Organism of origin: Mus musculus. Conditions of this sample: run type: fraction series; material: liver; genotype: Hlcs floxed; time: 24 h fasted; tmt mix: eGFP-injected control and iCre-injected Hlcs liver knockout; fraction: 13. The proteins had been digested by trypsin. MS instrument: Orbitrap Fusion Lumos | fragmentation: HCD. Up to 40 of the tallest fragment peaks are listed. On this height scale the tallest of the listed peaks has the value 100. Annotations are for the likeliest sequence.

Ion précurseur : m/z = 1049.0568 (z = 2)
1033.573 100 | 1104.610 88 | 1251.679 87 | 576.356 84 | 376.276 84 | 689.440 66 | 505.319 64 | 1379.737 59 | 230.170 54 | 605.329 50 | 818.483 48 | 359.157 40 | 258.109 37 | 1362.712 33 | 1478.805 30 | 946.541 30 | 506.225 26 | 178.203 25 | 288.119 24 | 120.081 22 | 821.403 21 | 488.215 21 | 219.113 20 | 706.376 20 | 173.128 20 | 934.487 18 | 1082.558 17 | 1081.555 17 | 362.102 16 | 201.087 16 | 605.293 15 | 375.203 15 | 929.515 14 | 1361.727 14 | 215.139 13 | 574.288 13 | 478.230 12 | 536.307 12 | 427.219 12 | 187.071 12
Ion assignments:
1033.57	y7
1104.61	y8
1251.68	y9
576.36	y3
376.28	y1
689.44	y4
505.32	y2
1379.74	y10
230.17	intact tag
818.48	y5
359.16	internal-TGEA
258.11	internal-QE
1362.71	y10-NH3
1478.81	y11
946.54	y6
288.12	internal-TGE
120.08	immonium F
219.11	internal-AF
201.09	internal-EA
375.20	internal-FVQ
929.52	y6-NH3
1361.73	y10-H2O
215.14	b2
187.07	internal-GE
Leading candidate: ITGEAFVQFASQELAEK[TMT6plex], 0.99
Matched intensity: 77%
Bonds covered: 12 of 16
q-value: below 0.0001
Protein match: Heterogeneous nuclear ribonucleoprotein F (Hnrnpf, Q9Z2X1)
Protein positions: 151-167
Precursor neutral mass: 2096.099 Da
Residues the ladder does not order: I1-T2, G3-F6